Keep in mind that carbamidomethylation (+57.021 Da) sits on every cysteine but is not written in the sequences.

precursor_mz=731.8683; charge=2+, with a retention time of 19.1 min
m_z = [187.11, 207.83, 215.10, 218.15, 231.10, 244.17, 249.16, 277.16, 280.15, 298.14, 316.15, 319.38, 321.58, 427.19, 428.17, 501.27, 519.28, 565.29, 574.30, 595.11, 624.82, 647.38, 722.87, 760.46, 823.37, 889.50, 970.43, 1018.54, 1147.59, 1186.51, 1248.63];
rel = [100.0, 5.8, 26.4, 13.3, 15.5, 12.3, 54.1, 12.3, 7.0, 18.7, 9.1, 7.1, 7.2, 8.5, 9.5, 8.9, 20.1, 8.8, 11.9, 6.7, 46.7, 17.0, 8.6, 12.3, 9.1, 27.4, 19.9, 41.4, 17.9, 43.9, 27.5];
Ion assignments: 218.15 y2+, 519.28 y5+, 647.38 y6+, 760.46 y7+, 889.50 y8+, 1018.54 y9+, 1147.59 y10+, 574.30 y10++, 1248.63 y11+, 624.82 y11++, 215.10 b2+, 316.15 b3+, 501.27 y5-H2O+, 565.29 y10-H2O++, 298.14 b3-H2O+, 427.19 b4-H2O+, 187.11 a2+, 722.87 prec-H2O++, 231.10 TE internal
Likeliest peptide: DVTEEELKTEAAK
Certainty: almost certain, 99%
Modified residues: none
Formula: C61H103N15O26
Theoretical neutral mass: 1461.7199 Da
Error: +1.5 ppm
Bond coverage: 8 of 12
Precursor neutral mass: 1461.722 Da

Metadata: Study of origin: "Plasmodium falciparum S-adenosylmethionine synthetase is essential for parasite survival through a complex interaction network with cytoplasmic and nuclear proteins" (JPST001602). Recorded for this sample: organism: Plasmodium falciparum; strain: NF54; extract: streptavidin pull-down of biotinylated proteins; method: nanoLC-MS/MS Orbitrap Exploris 480 DDA positive mode. The digest was prepared with trypsin. Tandem mass spectra were obtained by HCD.